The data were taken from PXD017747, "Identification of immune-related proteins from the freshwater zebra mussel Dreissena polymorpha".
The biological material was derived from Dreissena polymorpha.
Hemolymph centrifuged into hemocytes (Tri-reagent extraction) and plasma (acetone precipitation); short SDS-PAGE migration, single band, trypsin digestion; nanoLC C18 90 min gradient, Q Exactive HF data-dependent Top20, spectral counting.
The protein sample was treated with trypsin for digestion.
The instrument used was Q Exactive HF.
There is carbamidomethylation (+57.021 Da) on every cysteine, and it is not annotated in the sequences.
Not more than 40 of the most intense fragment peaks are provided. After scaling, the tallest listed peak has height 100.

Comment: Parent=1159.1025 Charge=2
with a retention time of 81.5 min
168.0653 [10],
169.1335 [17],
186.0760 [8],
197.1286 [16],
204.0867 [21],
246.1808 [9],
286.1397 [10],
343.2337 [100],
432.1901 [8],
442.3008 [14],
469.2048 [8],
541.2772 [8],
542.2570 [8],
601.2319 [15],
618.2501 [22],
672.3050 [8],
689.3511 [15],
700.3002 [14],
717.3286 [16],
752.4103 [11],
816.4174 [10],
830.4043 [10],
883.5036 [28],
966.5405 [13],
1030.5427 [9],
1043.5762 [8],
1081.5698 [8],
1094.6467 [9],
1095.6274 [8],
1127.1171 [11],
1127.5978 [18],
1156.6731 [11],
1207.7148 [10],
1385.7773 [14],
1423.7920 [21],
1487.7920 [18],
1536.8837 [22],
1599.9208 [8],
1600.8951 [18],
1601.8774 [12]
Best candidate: DGISNMVISEIKM[+15.9949]PTGWVPVK
Confidence in the match: very likely, 90%
PTMs: oxidation on M13
Calculated mass: 2316.1858 Da
Intensity explained: 67%
Protein: Alpha-2-macroglobulin (DPMN_107739, A0A9D4K7I7)
Residues: 1509-1529
Residues whose order the peaks leave open: D1-I3, S4-M6, S9-K12, P14-W17, V20-K21
Peak identities: 343.2337 -> y3 | 883.5036 -> y8 | 1536.8837 -> y14-CH4SO | 618.2501 -> b6 | 1423.7920 -> y13-CH4SO | 1487.7920 -> y13 | 1600.8951 -> y14 | 169.1335 -> internal VP-CO | 717.3286 -> b7 | 197.1286 -> internal VP | 601.2319 -> b6-NH3 | 700.3002 -> b7-NH3 | 442.3008 -> y4 | 966.5405 -> y9-CH4SO | 286.1397 -> b3 | 830.4043 -> b8 | 1207.7148 -> y11-CH4SO | 1030.5427 -> y9 | 246.1808 -> y2 | 432.1901 -> internal SNMV | 469.2048 -> b5-H2O | 541.2772 -> internal PTGWV